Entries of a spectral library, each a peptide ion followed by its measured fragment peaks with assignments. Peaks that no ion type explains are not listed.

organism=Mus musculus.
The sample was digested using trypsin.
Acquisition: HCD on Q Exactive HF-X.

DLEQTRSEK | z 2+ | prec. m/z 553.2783
84.081 25 imm. K-NH3
86.097 6 imm. L/I
102.055 6 imm. E
129.102 44 y1-H2O
130.087 18 y1-NH3
147.113 30 y1
201.123 100 a2
229.118 23 b2
258.143 5 y2-H2O
276.156 5 y2
358.160 6 b3
363.187 5 y3
430.220 14 y7-H2O^2+
439.223 17 y7^2+
495.762 15 y8^2+
544.274 16 prec-H2O^2+
620.339 18 y5
748.398 23 y6
877.440 23 y7
959.448 5 b8
Certainty: very high, 99%